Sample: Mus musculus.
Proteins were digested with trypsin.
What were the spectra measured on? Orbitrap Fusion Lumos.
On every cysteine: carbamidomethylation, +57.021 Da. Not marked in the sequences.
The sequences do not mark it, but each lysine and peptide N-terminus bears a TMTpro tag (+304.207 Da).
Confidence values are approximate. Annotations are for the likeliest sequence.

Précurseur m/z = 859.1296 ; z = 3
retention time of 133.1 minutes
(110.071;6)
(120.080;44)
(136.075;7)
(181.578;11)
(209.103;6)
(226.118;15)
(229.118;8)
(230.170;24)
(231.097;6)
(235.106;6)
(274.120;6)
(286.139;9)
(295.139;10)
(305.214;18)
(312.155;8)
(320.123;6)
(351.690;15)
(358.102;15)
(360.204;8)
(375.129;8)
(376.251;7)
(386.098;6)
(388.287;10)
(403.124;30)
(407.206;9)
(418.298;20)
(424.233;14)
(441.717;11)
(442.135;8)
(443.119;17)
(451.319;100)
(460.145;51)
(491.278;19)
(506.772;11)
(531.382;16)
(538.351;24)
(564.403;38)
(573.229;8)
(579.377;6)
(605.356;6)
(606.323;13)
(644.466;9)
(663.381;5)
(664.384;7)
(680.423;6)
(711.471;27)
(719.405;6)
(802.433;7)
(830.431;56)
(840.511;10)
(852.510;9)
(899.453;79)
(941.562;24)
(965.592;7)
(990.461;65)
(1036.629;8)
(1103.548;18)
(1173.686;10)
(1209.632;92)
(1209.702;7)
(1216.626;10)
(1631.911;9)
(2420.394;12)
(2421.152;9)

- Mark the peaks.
  120.080 immonium F
286.139 LGD internal
305.214 intact tag
320.123 GDF internal
376.251 b1
451.319 y1
491.278 b2
564.403 y2
711.471 y3
802.433 a5
830.431 b5
840.511 y4
941.562 y5
990.461 b6
1103.548 b7
1216.626 b8

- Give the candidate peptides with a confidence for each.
  ADNPQCLLGDFVTEFLK
Posterior probability: 0.99

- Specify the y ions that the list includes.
  y1, y2, y3, y4 and y5.

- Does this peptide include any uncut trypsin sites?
  None.

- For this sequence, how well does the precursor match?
  The deviation from the calculated m/z of 859.1289 is +0.8 ppm.